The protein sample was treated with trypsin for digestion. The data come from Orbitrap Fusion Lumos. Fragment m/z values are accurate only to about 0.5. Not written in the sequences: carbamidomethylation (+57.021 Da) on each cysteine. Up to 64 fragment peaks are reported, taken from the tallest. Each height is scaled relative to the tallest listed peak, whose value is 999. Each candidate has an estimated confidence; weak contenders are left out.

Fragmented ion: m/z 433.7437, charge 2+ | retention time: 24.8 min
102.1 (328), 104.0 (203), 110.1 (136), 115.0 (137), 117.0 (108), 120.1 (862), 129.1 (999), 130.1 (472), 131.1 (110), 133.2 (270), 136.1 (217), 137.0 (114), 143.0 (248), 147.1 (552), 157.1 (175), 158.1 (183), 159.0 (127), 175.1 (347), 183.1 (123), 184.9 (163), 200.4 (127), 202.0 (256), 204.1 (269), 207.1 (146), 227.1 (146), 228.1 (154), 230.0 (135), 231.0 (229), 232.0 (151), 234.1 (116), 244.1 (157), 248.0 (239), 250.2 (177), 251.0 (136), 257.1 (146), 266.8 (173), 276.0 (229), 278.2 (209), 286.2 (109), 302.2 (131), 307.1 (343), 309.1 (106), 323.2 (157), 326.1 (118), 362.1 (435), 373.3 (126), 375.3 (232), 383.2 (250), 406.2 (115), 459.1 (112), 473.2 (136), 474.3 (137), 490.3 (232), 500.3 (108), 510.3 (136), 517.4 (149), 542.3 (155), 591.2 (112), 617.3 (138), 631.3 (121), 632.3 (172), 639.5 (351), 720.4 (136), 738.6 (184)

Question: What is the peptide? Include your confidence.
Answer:
  KFVDVMK [98%]

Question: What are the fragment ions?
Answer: 104.0 [imm. M], 120.1 [imm. F], 129.1 [y1-H2O], 147.1 [y1], 278.2 [y2], 375.3 [b3], 474.3 [y4-H2O], 490.3 [b4], 720.4 [b6]

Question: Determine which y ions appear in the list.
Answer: y1 and y2.